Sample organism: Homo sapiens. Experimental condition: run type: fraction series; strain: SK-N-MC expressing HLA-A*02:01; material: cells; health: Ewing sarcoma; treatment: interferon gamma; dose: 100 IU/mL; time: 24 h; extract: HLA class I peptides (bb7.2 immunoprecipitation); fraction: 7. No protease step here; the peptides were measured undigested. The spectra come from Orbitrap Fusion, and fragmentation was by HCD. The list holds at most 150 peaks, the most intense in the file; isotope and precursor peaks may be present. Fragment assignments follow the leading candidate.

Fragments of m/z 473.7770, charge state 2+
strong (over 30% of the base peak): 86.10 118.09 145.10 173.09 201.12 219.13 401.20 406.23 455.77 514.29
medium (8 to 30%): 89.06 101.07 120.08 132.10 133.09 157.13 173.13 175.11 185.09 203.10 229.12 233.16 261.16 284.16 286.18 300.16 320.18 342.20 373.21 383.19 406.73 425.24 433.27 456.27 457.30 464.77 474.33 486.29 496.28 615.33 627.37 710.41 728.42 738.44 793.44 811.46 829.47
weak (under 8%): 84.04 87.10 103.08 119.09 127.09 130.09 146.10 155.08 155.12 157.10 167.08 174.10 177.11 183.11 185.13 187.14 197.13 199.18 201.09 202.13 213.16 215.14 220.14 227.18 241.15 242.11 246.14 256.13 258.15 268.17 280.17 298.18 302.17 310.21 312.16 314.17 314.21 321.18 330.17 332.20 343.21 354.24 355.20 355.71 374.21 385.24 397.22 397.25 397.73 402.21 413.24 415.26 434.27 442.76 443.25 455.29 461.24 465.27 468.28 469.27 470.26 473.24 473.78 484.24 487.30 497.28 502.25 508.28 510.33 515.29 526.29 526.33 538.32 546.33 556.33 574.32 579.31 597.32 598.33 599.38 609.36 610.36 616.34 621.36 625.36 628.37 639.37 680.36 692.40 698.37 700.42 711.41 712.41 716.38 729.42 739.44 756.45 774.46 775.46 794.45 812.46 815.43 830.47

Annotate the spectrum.
  118.09 y1 +V
  219.13 y2 +T
  320.18 y3 +T
  433.27 y4 +L
  774.46 y7 +IDI
  173.09 b2 +TA
  286.18 b3 +I
  401.20 b4 +D
  514.29 b5 +I
  627.37 b6 +L
  728.42 b7 +T
  829.47 b8 +T
  201.12 y2-H2O
  302.17 y3-H2O
  415.26 y4-H2O
  756.45 y7-H2O
  155.08 b2-H2O
  268.17 b3-H2O
  383.19 b4-H2O
  496.28 b5-H2O
  609.36 b6-H2O
  710.41 b7-H2O
  811.46 b8-H2O
  145.10 a2
  599.38 a6
  700.42 a7
  464.77 parent-H2O(2+)
  473.78 parent(2+)
  157.13 internal AI-CO
  175.11 internal TT-CO
  185.09 internal TT-H2O
  185.13 internal AI
  187.14 internal LT-CO
  197.13 internal LT-H2O
  199.18 internal IL-CO
  203.10 internal TT
  215.14 internal LT
  227.18 internal IL
  229.12 internal ID
  300.16 internal AID
  342.20 internal IDI
  413.24 internal AIDI
  455.29 internal IDIL
  86.10 imm(L/I)
  87.10 imm(L/I)+i
  119.09 y1+i
  146.10 a2+i
  174.10 b2+i
  202.13 y2-H2O+i
  220.14 y2+i
  321.18 y3+i
  343.21 internal IDI+i
  402.21 b4+i
  434.27 y4+i
  465.27 parent-H2O(2+)+i
  497.28 b5-H2O+i
  515.29 b5+i
  610.36 b6-H2O+i
  628.37 b6+i
  711.41 b7-H2O+i
  712.41 b7-H2O+2i
  729.42 b7+i
  812.46 b8-H2O+i
  830.47 b8+i

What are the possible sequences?
TAIDILTTV [99%]
Likely also present: FLAELPGSL [z=2] - y1 132.10, b2 261.16, b3 332.20, y4 373.21, b4 461.24, y5 486.29, b5 574.32, y6 615.33, b8 815.43